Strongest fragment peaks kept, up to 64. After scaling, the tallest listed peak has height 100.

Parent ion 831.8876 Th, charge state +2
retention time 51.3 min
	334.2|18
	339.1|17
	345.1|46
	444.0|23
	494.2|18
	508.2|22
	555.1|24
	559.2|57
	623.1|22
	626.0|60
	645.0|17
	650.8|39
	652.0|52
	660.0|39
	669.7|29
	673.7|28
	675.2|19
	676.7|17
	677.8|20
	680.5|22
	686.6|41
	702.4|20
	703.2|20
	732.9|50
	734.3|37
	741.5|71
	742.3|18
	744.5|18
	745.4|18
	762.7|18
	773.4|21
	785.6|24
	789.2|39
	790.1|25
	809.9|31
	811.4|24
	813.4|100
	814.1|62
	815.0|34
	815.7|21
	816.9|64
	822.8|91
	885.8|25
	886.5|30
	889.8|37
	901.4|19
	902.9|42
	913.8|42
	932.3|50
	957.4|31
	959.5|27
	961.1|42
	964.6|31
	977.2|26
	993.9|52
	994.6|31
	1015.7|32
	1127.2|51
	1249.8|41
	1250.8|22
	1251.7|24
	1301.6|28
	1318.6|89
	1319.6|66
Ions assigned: 345.1 (y2), 444.0 (y3 or b4-NH3), 660.0 (b12++), 702.4 (b6), 741.5 (b13++), 822.8 (p-H2O++), 932.3 (b8), 961.1 (y8), 1301.6 (b12-NH3), 1318.6 (b12), 1319.6 (b12 iso1)
Ranking:
#1 QMNSLKTEDTAVYY | strong
PTMs: none | Theoretical neutral mass: 1661.7607 Da | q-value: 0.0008 | Neutral mass: 1661.761 Da | Stretches of unproven order: Q1-K6, T7-E8, D9-V12

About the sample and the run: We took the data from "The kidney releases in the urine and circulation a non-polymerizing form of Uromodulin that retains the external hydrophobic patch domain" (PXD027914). organism=Homo sapiens. Sample conditions: method: Orbitrap Fusion Lumos, chymotrypsin digest, CID. The digestion used chymotrypsin. Precursor fragmentation: CID. Low-resolution MS/MS; allow 0.5 m/z on fragment masses.